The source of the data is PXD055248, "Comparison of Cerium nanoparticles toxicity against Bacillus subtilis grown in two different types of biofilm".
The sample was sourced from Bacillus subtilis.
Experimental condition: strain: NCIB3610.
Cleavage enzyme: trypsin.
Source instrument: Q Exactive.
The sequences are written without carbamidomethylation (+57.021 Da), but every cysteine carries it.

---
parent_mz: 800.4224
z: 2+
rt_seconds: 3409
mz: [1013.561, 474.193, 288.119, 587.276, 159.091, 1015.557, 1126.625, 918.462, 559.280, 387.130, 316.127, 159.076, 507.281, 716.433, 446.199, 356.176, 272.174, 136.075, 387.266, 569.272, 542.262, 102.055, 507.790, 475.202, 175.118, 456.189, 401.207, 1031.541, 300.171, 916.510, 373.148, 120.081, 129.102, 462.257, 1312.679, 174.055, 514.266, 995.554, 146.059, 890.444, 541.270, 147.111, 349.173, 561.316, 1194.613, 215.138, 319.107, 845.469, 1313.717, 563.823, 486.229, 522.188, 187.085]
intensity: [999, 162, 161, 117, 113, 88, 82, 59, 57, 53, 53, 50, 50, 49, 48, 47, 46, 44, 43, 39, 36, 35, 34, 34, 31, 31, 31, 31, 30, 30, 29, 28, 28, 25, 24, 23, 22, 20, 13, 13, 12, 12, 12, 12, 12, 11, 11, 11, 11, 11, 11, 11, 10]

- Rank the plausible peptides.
  1) TGEWLPAETLDVIR: firm

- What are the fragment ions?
  - imm. E, 102.055
- b2, 159.076
- imm. W, 159.091
- y1, 175.118
- int(TL), 215.138
- int(WL-CO), 272.174
- b3, 288.119
- int(WL), 300.171
- int(EW), 316.127
- int(GEW), 373.148
- y3, 387.266
- a4, 446.199
- b4-H2O, 456.189
- b4, 474.193
- int(GEWL), 486.229
- y9++, 507.281
- y10++, 563.823
- b5-H2O, 569.272
- b5, 587.276
- y6, 716.433
- y7, 845.469
- y8, 916.510
- y9-H2O, 995.554
- y9, 1013.561
- y10, 1126.625

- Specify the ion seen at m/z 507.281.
  The annotation at m/z 507.281 is y9++, which stands for the last 9 residues (PAETLDVIR), charge 2+.

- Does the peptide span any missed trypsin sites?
  No missed cleavages.